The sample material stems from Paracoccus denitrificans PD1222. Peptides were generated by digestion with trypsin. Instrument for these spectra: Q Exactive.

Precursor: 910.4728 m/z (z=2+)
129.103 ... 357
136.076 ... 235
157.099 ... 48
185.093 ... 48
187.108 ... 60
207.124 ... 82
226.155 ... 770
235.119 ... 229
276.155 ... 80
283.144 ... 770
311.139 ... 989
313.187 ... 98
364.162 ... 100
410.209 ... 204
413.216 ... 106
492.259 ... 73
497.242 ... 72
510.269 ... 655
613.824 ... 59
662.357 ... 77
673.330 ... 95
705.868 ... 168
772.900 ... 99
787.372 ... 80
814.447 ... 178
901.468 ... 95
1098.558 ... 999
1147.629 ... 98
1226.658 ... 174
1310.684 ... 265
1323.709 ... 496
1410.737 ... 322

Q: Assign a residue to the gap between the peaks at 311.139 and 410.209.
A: Gap: 99.070 | Match: valine (V) | Residue mass: 99.068

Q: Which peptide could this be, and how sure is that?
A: YFVSPKPTLNYPHEK
How sure: firm, 99%

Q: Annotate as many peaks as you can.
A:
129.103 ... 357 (y1-H2O)
136.076 ... 235 (Y immonium)
157.099 ... 48 (internal SP-CO)
185.093 ... 48 (internal SP)
187.108 ... 60 (internal VS)
207.124 ... 82 (internal PH-CO)
226.155 ... 770 (internal PK)
235.119 ... 229 (internal PH)
276.155 ... 80 (y2)
283.144 ... 770 (a2)
311.139 ... 989 (b2)
313.187 ... 98 (internal SPK)
364.162 ... 100 (internal PHE)
410.209 ... 204 (b3)
413.216 ... 106 (y3)
492.259 ... 73 (y4-H2O)
497.242 ... 72 (b4)
510.269 ... 655 (y4)
613.824 ... 59 (y10++)
662.357 ... 77 (y11++)
673.330 ... 95 (y5)
705.868 ... 168 (y12++)
772.900 ... 99 (b13++)
787.372 ... 80 (y6)
814.447 ... 178 (n/a)
901.468 ... 95 (precursor-H2O++)
1098.558 ... 999 (y9)
1147.629 ... 98 (b10)
1226.658 ... 174 (y10)
1310.684 ... 265 (b11)
1323.709 ... 496 (y11)
1410.737 ... 322 (y12)